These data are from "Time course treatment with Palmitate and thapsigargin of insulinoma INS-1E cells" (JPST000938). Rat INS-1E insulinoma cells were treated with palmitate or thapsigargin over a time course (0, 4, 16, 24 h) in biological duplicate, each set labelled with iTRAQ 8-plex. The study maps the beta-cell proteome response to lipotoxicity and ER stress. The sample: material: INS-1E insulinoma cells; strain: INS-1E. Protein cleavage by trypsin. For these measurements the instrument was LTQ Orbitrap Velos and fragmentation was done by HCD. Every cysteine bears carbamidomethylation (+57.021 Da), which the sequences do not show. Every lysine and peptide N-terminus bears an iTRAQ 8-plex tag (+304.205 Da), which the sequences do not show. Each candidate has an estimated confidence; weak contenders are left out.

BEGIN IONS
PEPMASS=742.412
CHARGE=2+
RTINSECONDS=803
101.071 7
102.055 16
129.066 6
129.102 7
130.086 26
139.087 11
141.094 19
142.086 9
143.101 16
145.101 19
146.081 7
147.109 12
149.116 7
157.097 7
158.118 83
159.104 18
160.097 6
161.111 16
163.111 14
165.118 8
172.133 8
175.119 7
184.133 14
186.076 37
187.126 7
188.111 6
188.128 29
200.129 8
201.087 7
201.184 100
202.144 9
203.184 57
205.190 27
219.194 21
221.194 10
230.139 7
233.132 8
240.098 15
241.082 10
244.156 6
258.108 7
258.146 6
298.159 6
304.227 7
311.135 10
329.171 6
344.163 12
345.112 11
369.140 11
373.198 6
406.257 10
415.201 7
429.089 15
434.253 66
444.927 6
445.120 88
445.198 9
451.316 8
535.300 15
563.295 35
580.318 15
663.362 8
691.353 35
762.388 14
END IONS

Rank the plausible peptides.
EEQAAAEK [99%]

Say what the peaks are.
[(451.316, "y1+"), (434.253, "b1+"), (563.295, "b2+"), (691.353, "b3+"), (762.388, "b4+"), (406.257, "a1+"), (535.300, "a2+"), (663.362, "a3+"), (101.071, "Q immonium"), (102.055, "E immonium")]

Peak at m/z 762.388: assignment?
It is b4+ at m/z 762.388: the first 4 residues (EEQA), charge 1+.

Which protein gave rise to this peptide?
Small ribosomal subunit protein uS2 (Rpsa, P38983, Rattus norvegicus), residues 213 to 220 (other genes whose proteins hold it: 3).